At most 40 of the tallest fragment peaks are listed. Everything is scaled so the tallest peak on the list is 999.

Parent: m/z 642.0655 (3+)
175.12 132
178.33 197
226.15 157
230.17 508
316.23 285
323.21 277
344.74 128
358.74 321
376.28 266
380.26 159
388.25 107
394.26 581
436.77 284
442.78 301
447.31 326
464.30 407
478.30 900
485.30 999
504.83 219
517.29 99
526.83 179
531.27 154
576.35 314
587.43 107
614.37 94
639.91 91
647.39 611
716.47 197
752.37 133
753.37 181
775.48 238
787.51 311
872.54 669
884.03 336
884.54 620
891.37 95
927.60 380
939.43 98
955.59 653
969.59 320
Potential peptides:
- [+229.1629]-KEAPAPPK[+229.1629]AEAK[+229.1629] | 0.50
- K[+229.1629]EAPAPPK[+229.1629]AEAK[+229.1629] | 0.15
- something unlisted | 0.35
Precursor neutral mass: 1923.175 Da
Marked peaks, assuming the first:
intact tag: 230.17
y1: 376.28
y2: 447.31
y3: 576.35
y4: 647.39

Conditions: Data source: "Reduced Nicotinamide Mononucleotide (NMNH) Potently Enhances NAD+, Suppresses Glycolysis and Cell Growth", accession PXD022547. Sample from Homo sapiens. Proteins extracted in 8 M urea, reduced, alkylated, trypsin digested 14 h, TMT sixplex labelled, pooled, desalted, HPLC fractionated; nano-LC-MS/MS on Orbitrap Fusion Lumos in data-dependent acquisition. Conditions of this sample: material: cultured cells. Protease: trypsin. Peptides were fragmented with HCD and the spectra were recorded on Orbitrap Fusion Lumos.